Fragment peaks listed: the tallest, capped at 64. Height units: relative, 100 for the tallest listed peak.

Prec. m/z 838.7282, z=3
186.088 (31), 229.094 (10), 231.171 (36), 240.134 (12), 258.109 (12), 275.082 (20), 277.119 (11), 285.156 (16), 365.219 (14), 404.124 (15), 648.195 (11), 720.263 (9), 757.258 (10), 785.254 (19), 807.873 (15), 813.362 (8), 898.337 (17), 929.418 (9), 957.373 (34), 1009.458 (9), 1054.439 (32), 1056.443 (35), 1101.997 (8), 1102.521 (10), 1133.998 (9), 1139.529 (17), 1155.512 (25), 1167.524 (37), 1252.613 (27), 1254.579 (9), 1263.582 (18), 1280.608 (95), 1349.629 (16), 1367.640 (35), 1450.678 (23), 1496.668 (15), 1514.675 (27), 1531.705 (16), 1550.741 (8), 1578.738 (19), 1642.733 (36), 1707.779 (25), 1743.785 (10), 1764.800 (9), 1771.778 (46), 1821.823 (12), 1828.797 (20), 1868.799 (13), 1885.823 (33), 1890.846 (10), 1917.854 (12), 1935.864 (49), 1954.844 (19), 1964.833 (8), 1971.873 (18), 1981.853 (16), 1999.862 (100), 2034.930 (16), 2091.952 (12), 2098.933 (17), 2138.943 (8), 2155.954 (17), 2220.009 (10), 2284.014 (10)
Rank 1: C[+57.0215]NEEDHLRIISM[+15.9949]QEGGNVGQVL
Est. probability: 0.99
Share of listed intensity explained: 79%
Protein match: Probable arginine kinase F46H5.3 (F46H5.3, Q10454)
Residues: 263-284
Organism: Caenorhabditis elegans
Observed mass: 2513.163 Da
Order not fixed by the main ion series: C1-N2, E4-D5, V21-L22
Assigned peaks: int. GQ at 186.088 | int. GGN at 229.094 | y2+ at 231.171 | int. QE at 258.109 | b2+ at 275.082 | int. VGQ at 285.156 | b3+ at 404.124 | b5+ at 648.195 | a6+ at 757.258 | b6+ at 785.254 | b13-NH3++ at 813.362 | b7+ at 898.337 | b8+ at 1054.439 | b20-NH3++ at 1133.998 | a9+ at 1139.529 | b9+ at 1167.524 | a10+ at 1252.613 | b10-NH3+ at 1263.582 | b10+ at 1280.608 | b11-H2O+ at 1349.629 | b11+ at 1367.640 | b12-CH4SO+ at 1450.678 | b12-H2O+ at 1496.668 | b12+ at 1514.675 | b13-CH4SO+ at 1578.738 | b13+ at 1642.733 | b14-CH4SO+ at 1707.779 | a14+ at 1743.785 | b15-CH4SO+ at 1764.800 | b14+ at 1771.778 | b16-CH4SO+ at 1821.823 | b15+ at 1828.797 | b16-NH3+ at 1868.799 | b16+ at 1885.823 | b17-CH4SO+ at 1935.864 | a17+ at 1971.873 | b17-H2O+ at 1981.853 | b17+ at 1999.862 | b18-CH4SO+ at 2034.930 | b19-CH4SO+ at 2091.952 | b18+ at 2098.933 | b19-NH3+ at 2138.943 | b19+ at 2155.954 | b20-CH4SO+ at 2220.009 | b20+ at 2284.014

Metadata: The sample originates from Caenorhabditis elegans. Conditions of this sample: strain: syp-4::ha(ie29); gfp::cosa-1(meIs8); genotype: HA-tagged SYP-4, GFP-tagged COSA-1; material: meiotic nuclei from germline; time: young adult (48 hours after L1); medium: peptone-enriched nematode growth medium with E. coli OP50; treatment: bait: anti-HA antibody (SYP-4::HA); extract: anti-HA immunoprecipitation, in-gel digestion. The peptides come from proteins digested with chymotrypsin.